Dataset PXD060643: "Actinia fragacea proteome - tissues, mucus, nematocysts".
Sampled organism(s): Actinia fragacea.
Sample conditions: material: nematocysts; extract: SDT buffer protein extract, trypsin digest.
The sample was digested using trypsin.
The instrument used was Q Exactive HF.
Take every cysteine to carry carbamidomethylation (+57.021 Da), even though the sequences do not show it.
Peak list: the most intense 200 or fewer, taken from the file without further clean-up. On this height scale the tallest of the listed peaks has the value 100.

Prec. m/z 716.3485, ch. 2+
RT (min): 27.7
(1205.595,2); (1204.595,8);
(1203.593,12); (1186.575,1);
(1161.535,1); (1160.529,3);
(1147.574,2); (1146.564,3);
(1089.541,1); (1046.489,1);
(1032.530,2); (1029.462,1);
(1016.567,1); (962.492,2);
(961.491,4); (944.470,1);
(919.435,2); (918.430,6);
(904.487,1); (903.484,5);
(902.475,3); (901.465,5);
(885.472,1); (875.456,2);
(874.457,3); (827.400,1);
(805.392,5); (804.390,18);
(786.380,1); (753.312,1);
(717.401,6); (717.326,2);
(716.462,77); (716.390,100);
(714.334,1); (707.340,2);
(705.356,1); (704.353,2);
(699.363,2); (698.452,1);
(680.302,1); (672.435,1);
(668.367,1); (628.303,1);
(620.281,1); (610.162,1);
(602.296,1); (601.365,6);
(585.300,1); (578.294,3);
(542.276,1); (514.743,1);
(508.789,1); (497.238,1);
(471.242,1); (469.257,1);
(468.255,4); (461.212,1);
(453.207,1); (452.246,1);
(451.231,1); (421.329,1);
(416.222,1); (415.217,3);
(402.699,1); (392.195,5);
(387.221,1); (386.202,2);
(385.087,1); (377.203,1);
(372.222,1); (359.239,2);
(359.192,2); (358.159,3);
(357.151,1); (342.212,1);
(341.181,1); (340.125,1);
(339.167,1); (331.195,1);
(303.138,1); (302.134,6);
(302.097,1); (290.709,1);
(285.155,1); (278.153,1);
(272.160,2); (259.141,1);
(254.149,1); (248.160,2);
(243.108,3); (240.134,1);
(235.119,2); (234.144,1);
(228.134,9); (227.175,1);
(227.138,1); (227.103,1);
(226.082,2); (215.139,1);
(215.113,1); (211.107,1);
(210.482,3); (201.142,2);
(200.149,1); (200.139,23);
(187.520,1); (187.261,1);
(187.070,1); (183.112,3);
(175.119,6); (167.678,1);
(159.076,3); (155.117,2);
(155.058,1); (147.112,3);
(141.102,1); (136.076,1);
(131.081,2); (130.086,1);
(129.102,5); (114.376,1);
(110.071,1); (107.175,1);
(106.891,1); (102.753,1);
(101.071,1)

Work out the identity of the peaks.
m/z 147.112: y1 +K
m/z 278.153: y2 +M
m/z 392.195: y3 +N
m/z 578.294: y5 +SV
m/z 707.340: y6 +E
m/z 804.390: y7 +P
m/z 402.699: y7²⁺
m/z 918.430: y8 +N
m/z 1046.489: y9 +Q
m/z 1160.529: y10 +N
m/z 159.076: b2 +SA
m/z 272.160: b3 +L
m/z 386.202: b4 +N
m/z 628.303: b6 +QN
m/z 129.102: y1-H2O
m/z 130.086: y1-NH3
m/z 786.380: y7-H2O
m/z 1029.462: y9-NH3
m/z 514.743: y9-H2O²⁺
m/z 254.149: b3-H2O
m/z 497.238: b5-NH3
m/z 131.081: a2
m/z 357.151: internal-NQN
m/z 101.071: immonium Q
m/z 805.392: y7 M+1
m/z 919.435: y8 M+1
m/z 1161.535: y10 M+1

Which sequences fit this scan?
SALNQNPESVNMK
Chance of being right: 99%
Next best: none in contention

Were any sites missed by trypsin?
Zero.

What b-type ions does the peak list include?
b2, b3, b4 and b6.

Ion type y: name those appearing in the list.
y1, y2, y3, y5, y6, y7, y8, y9 and y10.

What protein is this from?
Phosphatidylinositol 3-kinase regulatory subunit alpha-like (LOC116307342, A0A6P8J8X6, Actinia tenebrosa), residues 374 to 386.